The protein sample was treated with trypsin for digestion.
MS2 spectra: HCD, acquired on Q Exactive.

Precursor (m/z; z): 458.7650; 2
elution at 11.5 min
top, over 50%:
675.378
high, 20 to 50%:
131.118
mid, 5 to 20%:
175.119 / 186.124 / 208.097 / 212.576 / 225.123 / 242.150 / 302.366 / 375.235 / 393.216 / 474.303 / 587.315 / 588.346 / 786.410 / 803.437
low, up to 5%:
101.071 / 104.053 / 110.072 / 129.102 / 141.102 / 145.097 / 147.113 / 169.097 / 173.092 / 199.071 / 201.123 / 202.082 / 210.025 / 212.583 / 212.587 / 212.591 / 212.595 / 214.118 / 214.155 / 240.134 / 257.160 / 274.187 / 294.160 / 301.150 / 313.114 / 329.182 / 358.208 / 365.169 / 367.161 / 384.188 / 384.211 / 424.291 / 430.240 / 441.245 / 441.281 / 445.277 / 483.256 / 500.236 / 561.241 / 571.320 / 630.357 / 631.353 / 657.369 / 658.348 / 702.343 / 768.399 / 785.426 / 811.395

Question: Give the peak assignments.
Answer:
101.07  imm Q
175.12  y(1)
186.12  internal-NV-CO
201.12  internal-VT
202.08  internal-SN
214.12  internal-NV
214.16  a(2)
225.12  b(2)-NH3
242.15  b(2)
257.16  y(2)-NH3
274.19  y(2)
301.15  internal-SNV
329.18  b(3)
358.21  y(3)-NH3
375.24  y(3)
393.22  y(7)-H2O 2+
474.30  y(4)
571.32  y(5)-NH3
588.35  y(5)
657.37  y(6)-H2O
658.35  y(6)-NH3
675.38  y(6)
785.43  y(7)-H2O
786.41  y(7)-NH3
803.44  y(7)

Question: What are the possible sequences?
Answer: LQSNVTVR
Est. probability: 0.99

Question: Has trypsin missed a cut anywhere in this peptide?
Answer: Missed cleavages: none.

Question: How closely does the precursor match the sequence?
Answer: Calculated m/z: 458.7642; error: +1.8 ppm.

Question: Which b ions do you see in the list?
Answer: b2 and b3.